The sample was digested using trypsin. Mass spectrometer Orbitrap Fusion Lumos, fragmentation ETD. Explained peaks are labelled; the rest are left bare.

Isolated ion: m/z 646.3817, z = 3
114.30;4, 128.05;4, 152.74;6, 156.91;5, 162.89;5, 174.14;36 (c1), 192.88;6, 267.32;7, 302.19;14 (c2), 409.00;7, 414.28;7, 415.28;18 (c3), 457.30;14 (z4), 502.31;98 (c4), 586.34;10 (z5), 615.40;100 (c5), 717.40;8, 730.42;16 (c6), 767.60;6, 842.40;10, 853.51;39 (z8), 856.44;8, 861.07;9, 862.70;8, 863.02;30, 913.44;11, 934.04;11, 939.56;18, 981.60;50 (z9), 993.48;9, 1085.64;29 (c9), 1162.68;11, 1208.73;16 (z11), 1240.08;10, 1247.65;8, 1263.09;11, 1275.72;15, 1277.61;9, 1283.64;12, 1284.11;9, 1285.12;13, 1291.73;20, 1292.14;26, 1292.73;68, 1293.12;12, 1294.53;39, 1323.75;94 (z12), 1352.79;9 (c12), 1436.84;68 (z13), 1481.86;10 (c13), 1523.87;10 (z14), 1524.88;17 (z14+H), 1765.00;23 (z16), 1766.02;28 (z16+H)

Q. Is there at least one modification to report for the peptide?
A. No.

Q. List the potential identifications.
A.
1) RQLSLDINKLPGEKLGR: secure, 99%

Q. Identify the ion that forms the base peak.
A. At m/z 615.40: c5, corresponding to the first 5 residues (RQLSL), charge 1+.

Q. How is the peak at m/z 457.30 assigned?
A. m/z 457.30, ion z4, the last 4 residues (KLGR), charge 1+.

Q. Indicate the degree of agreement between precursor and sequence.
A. The expected m/z is 646.3812, making the error +0.8 ppm.